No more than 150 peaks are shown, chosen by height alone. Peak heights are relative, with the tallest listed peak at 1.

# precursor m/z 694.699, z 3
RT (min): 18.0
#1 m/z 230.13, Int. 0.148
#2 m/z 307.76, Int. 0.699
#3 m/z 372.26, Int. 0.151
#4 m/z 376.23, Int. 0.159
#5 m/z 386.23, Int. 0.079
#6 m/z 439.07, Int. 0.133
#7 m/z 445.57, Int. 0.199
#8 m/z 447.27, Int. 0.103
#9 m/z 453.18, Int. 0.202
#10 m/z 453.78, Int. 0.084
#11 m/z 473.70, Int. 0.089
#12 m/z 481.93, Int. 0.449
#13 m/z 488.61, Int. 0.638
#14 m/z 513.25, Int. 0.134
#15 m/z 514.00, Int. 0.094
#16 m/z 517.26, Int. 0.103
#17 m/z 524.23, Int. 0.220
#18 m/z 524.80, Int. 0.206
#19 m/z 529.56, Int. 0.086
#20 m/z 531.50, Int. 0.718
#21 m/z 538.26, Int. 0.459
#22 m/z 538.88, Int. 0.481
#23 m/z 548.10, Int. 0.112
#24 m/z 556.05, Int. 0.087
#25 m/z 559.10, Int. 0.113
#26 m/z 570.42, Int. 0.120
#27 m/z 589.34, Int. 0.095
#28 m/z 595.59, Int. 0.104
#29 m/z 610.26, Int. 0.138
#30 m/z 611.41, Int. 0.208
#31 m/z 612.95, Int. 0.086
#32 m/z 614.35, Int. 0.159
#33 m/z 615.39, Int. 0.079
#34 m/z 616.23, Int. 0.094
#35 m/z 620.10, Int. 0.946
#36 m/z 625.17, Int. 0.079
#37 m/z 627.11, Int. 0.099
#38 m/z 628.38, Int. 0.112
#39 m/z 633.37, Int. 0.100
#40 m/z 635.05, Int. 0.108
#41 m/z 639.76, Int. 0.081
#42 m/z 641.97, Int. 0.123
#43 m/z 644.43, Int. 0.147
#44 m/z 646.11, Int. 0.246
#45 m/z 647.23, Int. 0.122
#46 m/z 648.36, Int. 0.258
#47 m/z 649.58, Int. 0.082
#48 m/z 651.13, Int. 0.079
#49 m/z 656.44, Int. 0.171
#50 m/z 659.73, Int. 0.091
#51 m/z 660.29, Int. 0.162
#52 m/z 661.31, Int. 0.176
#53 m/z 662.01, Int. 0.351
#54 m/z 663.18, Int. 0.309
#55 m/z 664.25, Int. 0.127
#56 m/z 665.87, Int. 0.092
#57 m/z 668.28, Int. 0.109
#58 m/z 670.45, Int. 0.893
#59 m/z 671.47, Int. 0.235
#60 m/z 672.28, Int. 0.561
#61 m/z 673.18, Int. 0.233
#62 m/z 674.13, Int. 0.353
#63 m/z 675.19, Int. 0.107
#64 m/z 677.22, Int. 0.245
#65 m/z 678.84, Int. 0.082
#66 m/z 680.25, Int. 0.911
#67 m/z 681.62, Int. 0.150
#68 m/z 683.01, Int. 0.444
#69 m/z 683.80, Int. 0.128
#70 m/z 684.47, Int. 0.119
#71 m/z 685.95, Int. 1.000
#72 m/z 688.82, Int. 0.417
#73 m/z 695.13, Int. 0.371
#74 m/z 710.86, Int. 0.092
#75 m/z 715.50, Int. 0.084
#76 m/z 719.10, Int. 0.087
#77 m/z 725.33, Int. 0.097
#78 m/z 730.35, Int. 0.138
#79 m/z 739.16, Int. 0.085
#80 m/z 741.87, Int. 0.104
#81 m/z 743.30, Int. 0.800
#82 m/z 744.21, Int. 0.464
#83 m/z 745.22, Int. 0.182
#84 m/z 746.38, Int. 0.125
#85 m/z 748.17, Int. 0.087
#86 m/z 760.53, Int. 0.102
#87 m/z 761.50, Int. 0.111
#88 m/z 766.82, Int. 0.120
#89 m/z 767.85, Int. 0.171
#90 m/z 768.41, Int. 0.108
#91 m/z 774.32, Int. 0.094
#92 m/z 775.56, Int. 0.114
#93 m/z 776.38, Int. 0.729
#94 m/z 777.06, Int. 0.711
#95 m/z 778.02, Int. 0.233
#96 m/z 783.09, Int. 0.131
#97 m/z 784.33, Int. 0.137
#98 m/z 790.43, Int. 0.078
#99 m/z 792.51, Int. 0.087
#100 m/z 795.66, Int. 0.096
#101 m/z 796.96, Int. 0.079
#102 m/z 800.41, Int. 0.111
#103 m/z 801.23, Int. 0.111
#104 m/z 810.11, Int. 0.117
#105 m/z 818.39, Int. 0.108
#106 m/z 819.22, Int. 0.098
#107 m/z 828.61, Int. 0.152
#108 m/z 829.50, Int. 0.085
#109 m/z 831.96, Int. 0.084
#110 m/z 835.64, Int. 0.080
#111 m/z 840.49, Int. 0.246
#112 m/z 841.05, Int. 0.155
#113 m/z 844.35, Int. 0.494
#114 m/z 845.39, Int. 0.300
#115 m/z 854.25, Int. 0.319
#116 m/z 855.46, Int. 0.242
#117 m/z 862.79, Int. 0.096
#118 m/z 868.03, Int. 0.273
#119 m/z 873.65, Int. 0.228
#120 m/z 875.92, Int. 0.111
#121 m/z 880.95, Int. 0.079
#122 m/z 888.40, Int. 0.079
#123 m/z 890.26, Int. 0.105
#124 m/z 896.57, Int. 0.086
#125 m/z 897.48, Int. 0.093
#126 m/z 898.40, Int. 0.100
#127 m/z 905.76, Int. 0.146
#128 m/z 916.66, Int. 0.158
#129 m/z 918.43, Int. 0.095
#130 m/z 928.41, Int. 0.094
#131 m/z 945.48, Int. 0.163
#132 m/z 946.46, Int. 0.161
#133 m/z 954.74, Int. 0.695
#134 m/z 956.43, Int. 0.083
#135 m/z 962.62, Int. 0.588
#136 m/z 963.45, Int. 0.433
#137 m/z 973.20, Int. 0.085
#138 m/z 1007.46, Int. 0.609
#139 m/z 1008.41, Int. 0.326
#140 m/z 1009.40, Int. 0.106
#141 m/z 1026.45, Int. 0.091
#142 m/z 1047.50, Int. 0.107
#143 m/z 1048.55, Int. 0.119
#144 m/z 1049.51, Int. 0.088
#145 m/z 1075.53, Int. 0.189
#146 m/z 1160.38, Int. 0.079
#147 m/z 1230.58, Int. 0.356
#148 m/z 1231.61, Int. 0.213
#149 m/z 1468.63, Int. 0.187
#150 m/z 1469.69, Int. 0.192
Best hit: [TMT6plex]-RLDYQGIYTPDQVER, 0.99
PTMs: a TMT 6/10/11-plex tag on the N-terminus
Intensity explained: 37%
Protein: Large ribosomal RNA subunit accumulation protein YceD (yceD, P0AB30)
Position in protein: 19-33
Protein's organism: Escherichia coli
Peak assignments:
b3++: 307.76
b1: 386.23
b6++: 481.93
y4: 531.50
b7++: 538.26
y10++: 589.34
b3: 614.35
b3 M+1: 615.39
b8++: 620.10
y5: 646.11
y5 M+1: 647.23
b9++: 670.45
p-H2O+++: 688.82
b10++: 719.10
y6: 743.30
y6 M+1: 744.21
b11++: 776.38
y13++: 792.51
y7: 844.35
y7 M+1: 845.39
b13-H2O++: 880.95
b5-NH3: 888.40
b13++: 890.26
b6-NH3 or b14-H2O++: 945.48
b14++: 954.74
b6: 962.62
b6 M+1: 963.45
y8: 1007.46
y8 M+1: 1008.41
b7: 1075.53
y10-NH3: 1160.38
y12: 1468.63
y12 M+1: 1469.69

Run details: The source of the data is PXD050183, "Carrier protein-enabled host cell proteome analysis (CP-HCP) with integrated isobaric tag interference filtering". The sample derives from Escherichia coli. Sample details: strain: DH5-alpha; material: cell lysate digest; medium: LB broth. The enzyme used for digestion was trypsin. Instrument: Orbitrap Fusion; fragmentation: CID. Low-resolution MS/MS; allow 0.5 m/z on fragment masses.